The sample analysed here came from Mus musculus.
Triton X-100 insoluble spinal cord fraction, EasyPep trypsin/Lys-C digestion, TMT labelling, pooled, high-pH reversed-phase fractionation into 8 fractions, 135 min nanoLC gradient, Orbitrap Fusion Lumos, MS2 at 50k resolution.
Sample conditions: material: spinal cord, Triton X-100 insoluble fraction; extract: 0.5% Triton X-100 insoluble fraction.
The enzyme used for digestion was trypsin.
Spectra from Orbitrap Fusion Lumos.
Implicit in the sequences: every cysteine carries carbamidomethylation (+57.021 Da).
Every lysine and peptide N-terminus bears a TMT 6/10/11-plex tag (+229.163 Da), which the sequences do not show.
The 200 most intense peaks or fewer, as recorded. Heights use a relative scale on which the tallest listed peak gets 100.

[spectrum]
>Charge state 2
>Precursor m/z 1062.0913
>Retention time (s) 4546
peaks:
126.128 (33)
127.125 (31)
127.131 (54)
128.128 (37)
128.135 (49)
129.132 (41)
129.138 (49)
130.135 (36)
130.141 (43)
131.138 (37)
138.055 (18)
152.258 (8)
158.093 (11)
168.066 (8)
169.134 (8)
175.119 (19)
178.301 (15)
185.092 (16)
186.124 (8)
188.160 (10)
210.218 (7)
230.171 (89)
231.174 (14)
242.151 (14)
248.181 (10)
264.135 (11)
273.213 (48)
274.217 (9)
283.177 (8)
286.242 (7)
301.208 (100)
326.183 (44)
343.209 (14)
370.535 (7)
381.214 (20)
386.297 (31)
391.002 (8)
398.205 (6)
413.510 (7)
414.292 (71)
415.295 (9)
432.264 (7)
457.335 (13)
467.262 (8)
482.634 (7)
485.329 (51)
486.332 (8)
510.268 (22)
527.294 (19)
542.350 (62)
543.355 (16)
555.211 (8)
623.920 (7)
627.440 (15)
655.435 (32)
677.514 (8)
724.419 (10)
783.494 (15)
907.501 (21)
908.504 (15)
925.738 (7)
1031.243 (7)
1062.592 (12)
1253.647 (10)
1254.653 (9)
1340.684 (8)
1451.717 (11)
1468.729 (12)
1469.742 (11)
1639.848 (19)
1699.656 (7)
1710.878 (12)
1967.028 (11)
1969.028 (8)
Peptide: ALAGLQSSSATPSPVPSPAR, almost certain
Modifications: only the fixed ones | Mass error: +4.5 ppm | Protein: Caskin-1 (Caskin1, Q6P9K8) | Taxon: Mus musculus | Measured neutral mass: 2122.168 Da
Assigned peaks: 126.128 tag reporter, 127.125 tag reporter, 127.131 tag reporter, 128.128 tag reporter, 128.135 tag reporter, 129.132 tag reporter, 129.138 tag reporter, 130.135 tag reporter, 130.141 tag reporter, 131.138 tag reporter, 158.093 y1-NH3, 175.119 y1, 185.092 PS internal, 230.171 intact tag, 231.174 intact tag isotope, 242.151 LQ internal, 273.213 a1, 274.217 a1 isotope, 301.208 b1, 326.183 y3-NH3, 343.209 y3, 381.214 PSPV internal, 386.297 a2, 414.292 b2, 415.295 b2 isotope, 457.335 a3, 485.329 b3, 486.332 b3 isotope, 510.268 y5-NH3, 527.294 y5, 542.350 b4, 543.355 b4 isotope, 627.440 a5, 655.435 b5, 783.494 b6, 907.501 y9, 908.504 y9 isotope, 1253.647 y13, 1254.653 y13 isotope, 1340.684 y14, 1451.717 y15-NH3, 1468.729 y15, 1469.742 y15 isotope